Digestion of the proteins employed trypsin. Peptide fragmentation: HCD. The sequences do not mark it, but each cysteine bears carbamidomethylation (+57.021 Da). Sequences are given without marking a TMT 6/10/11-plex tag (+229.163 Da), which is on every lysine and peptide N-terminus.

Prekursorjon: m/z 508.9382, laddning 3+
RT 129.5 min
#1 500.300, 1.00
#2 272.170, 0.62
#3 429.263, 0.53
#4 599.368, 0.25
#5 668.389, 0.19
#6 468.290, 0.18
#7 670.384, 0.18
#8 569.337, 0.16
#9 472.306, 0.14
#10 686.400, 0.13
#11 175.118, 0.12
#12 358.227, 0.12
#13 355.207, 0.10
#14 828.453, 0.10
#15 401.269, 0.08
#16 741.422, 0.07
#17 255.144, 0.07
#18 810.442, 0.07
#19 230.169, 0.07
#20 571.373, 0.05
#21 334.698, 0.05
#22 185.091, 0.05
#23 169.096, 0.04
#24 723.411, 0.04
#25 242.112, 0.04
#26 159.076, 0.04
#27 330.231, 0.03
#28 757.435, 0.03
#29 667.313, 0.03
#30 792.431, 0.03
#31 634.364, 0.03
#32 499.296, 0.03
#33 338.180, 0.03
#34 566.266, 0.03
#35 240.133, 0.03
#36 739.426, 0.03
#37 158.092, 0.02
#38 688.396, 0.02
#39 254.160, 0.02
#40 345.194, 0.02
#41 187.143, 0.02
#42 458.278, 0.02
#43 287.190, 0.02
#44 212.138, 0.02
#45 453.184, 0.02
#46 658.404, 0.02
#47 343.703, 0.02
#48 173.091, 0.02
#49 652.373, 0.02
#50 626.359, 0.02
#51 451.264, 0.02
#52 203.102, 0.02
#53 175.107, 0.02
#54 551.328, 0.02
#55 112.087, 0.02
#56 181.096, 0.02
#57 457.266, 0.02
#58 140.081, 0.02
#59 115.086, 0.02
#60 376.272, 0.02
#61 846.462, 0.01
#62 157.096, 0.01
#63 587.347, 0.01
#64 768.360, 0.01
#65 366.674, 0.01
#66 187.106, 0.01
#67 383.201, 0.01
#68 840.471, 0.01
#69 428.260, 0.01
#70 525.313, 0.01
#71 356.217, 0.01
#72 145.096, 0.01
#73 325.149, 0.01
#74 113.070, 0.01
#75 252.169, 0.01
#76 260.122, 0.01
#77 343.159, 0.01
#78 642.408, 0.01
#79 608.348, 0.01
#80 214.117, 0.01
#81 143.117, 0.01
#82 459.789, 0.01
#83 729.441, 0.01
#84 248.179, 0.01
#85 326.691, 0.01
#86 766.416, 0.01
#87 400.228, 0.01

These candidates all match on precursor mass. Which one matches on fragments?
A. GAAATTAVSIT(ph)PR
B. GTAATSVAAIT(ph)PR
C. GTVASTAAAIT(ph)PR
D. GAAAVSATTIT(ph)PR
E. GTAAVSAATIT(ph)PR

GAAAVSATTIT(ph)PR, option D. Matched b and y ion counts: 8 for A, 5 for B, 5 for C, 13 for D and 6 for E.

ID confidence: very strong, 99%
Peak assignments: imm. R-NH3 (112.087) | internal-AT-CO (145.096) | y1-NH3 (158.092) | internal-SA (159.076) | internal-VS-H2O (169.096) | internal-AT (173.091) | internal-TT-CO (175.107) | y1 (175.118) | internal-TT-H2O (185.091) | internal-VS (187.106) | internal-TT (203.102) | internal-AAA (214.117) | tag ion (230.169) | internal-SAT-H2O (242.112) | y2-H2O (254.160) | y2-NH3 (255.144) | internal-SAT (260.122) | y2 (272.170) | b1 (287.190) | a2 (330.231) | y3-H3PO4 (355.207) | b2 (358.227) | a3 (401.269) | b3 (429.263) | y3 (453.184) | y4-H3PO4 (468.290) | a4 (472.306) | b4 (500.300) | y4 (566.266) | y5-H3PO4 (569.337) | a5 (571.373) | b5 (599.368) | a6 (658.404) | y5 (667.313) | b6-H2O (668.389) | y6-H3PO4 (670.384) | b6 (686.400) | a7 (729.441) | b7-H2O (739.426) | y7-H3PO4 (741.422) | b7 (757.435) | y6 (768.360) | y8-H3PO4 (828.453) | b8-H2O (840.471)